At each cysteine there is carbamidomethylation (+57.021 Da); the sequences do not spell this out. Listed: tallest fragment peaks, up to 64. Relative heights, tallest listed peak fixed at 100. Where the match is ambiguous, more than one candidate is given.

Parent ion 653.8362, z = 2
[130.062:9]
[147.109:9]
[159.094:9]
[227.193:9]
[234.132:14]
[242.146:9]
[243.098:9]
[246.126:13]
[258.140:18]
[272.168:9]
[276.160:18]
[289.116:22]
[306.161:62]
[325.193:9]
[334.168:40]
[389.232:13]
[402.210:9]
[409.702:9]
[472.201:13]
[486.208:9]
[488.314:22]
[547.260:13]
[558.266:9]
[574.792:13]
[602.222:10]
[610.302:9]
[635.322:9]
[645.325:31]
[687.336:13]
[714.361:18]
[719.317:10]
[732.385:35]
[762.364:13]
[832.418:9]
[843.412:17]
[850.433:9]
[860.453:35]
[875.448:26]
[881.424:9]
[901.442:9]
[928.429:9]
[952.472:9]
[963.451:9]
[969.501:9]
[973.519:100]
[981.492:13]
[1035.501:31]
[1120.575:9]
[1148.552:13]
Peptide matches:
* WFLQEDVLEK (prob. 0.99)
Chemical formula: C62H91N13O18
Precursor error: -2.0 ppm
Matched intensity: 48%
Backbone bonds with an ion: 7 of 9
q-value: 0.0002
Source protein: Arylacetamide deacetylase (Aadac, Q99PG0)
Organism: Mus musculus
Observed mass: 1305.658 Da
Ions assigned:
159.094,W immonium
258.140,y2-18
276.160,y2
306.161,a2
389.232,y3
488.314,y4
558.266,b4-17
645.325,p-17^2
714.361,y6-18
732.385,y6
843.412,y7-17
860.453,y7
973.519,y8
1120.575,y9

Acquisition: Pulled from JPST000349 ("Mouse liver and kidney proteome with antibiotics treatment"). Taxon: Mus musculus. Recorded for this sample: material: liver. Enzyme used for proteolysis: trypsin. MS instrument: TripleTOF 5600.